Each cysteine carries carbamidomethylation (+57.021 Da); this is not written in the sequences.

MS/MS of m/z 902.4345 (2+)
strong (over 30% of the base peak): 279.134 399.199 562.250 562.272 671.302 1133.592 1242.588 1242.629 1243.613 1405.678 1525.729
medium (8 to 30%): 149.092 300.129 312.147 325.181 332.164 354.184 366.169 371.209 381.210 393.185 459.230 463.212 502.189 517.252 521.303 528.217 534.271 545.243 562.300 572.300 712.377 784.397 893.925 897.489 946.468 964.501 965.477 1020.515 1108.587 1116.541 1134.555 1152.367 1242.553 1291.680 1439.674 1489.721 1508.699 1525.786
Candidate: GQNVYPM[+15.9949]TLLGTFSPY
Estimated confidence: 0.99
Lower-ranked matches: none close
Modified residues: oxidation on M7 | Monoisotopic mass: 1802.8549 Da | Mass error: -0.3 ppm | Explained intensity: 48% | Cleavages seen: 8 of 15 | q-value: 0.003 | Neutral mass: 1802.854 Da | Specificity: one end was not made by the enzyme
Peak labels: y(2) 279.134; y(3) 366.169; y(6) 671.302; y(7) 784.397; y(8) 897.489; y(11) 1242.588; y(12) 1405.678; b(3) 300.129; b(4) 399.199; b(5) 562.272; b(14) 1525.729; b(5)-NH3 545.243; b(10)-NH3 1116.541; b(14)-NH3 1508.699; a(5) 534.271; precursor-NH3++ 893.925; internal-PM[+15.9949]TL 459.230

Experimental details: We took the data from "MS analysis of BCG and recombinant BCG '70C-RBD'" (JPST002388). Conditions of this sample: organism: Mycobacterium bovis BCG; medium: Sauton medium; extract: SDS-PAGE gel band, in-gel trypsin digest. Proteolysis: trypsin. The peptides were measured on TripleTOF 5600.